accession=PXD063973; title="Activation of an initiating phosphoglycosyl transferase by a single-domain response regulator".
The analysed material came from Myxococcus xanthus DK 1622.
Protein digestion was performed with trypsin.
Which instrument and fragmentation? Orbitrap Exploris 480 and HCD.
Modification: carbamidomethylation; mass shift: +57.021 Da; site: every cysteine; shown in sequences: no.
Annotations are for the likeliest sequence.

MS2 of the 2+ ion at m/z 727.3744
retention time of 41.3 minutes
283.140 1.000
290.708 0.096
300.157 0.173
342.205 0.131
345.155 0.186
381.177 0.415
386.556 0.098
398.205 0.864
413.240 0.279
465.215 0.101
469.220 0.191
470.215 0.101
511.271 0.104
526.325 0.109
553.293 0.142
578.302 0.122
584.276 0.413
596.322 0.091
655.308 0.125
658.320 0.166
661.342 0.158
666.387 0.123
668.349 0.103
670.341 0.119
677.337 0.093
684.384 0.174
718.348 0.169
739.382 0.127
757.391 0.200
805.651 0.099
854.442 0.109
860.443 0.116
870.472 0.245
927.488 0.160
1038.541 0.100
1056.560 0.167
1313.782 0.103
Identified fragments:
y4 398.21
y5 584.28
b3 342.21
b4 413.24
b5 526.33
b7 684.38
b8 870.47
b9 1056.56
y3-H2O 283.14
y4-NH3 381.18
b7-H2O 666.39
b9-H2O 1038.54
VEA internal 300.16
SAW internal 345.16
WPNA internal 469.22
Top hit: LVEALSAWWPNAP
Posterior probability: 99%
Competing matches: none close
Calculated mass: 1452.7402 Da; Explained intensity: 63%; Cleavages seen: 6 of 12; From protein: Heat shock protein 70 family protein (MXAN_5323, Q1D1K0); Location: 418-430; Organism: Myxococcus xanthus; Observed mass: 1452.734 Da; Cleavage: one end was not made by the enzyme; Stretches of unproven order: L1-E3, S6-A7, P10-P13